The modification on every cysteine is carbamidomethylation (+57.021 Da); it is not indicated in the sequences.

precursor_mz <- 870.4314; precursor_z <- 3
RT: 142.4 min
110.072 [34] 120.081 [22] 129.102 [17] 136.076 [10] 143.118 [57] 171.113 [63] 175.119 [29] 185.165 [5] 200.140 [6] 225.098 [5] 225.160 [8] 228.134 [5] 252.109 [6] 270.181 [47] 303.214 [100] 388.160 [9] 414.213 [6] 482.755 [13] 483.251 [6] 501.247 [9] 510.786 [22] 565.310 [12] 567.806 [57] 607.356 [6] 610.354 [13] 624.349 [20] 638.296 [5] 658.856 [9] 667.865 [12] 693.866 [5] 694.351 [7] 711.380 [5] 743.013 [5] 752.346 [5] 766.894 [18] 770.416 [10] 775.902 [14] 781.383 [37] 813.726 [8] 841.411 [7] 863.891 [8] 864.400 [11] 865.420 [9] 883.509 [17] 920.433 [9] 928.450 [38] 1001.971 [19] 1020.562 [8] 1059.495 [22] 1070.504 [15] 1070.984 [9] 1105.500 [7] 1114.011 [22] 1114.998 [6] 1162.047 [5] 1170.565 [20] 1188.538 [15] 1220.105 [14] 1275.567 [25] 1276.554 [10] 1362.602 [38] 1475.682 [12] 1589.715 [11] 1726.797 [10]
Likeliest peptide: AVVLSHYIHNLSSEMFSEFDKR (confident, 99%)
PTMs: none | Calculated mass: 2608.2744 Da | From protein: Prolactin (PRL, P01236) | Position in protein: 50-71 | Measured neutral mass: 2608.272 Da | Stretches of unproven order: A1-V2, F19-D20
Labelled peaks: imm(H) 110.072 | imm(F) 120.081 | imm(Y) 136.076 | a2 143.118 | b2 171.113 | y1 175.119 | internal NL-CO 200.140 | internal SH 225.098 | internal NL 228.134 | internal HN 252.109 | b3 270.181 | y2 303.214 | internal SHY 388.160 | internal HYI 414.213 | internal LSHY 501.247 | b9 2+ 510.786 | y4 565.310 | b10 2+ 567.806 | b6 607.356 | b11 2+ 624.349 | b12-H2O 2+ 658.856 | b12 2+ 667.865 | y5 694.351 | b13 2+ 711.380 | b14-H2O 2+ 766.894 | b7 770.416 | b14 2+ 775.902 | y6 781.383 | y20 3+ 813.726 | b15 2+ 841.411 | y14 2+ 863.891 | y14 2+ iso1 864.400 | b8 883.509 | y15 2+ 920.433 | y7 928.450 | y16 2+ 1001.971 | b9 1020.562 | y8 1059.495 | y17 2+ 1070.504 | y18-NH3 2+ 1105.500 | y18 2+ 1114.011 | y19-NH3 2+ 1162.047 | y19 2+ 1170.565 | y9 1188.538 | y20 2+ 1220.105 | y10 1275.567 | y11 1362.602 | y12 1475.682 | y13 1589.715 | y14 1726.797

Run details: The sample comes from Homo sapiens. Digestion of the proteins employed trypsin. Instrument = Q Exactive Plus; fragmentation = HCD.